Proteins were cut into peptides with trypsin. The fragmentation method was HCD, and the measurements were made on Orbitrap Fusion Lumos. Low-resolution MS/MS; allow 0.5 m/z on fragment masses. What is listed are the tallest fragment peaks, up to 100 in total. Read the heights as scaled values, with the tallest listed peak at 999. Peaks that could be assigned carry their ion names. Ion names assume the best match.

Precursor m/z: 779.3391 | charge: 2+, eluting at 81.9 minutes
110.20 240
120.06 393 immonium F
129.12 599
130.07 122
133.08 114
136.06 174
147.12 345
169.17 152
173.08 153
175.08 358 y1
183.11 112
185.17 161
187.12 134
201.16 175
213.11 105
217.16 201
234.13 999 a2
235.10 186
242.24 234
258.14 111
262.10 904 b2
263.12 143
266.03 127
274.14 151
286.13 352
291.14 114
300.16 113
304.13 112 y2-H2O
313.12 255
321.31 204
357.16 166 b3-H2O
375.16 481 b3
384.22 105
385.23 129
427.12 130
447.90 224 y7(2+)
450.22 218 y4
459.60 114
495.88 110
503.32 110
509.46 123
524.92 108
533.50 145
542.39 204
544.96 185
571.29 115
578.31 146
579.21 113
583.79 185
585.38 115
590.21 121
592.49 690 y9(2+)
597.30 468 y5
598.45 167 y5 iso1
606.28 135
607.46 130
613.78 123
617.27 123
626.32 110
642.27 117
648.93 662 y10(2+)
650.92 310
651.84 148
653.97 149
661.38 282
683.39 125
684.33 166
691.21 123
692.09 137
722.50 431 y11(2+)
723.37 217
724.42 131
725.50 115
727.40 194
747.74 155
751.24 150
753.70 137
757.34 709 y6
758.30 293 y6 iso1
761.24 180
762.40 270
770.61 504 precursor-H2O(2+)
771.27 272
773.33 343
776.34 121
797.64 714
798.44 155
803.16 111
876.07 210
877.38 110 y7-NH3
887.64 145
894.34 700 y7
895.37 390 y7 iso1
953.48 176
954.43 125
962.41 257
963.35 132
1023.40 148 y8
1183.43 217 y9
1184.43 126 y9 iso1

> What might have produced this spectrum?
NFIC(cam)EHC(cam)FGAFR [0.99]

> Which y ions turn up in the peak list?
y1, y4, y5, y6, y7, y8, y9, y10 and y11.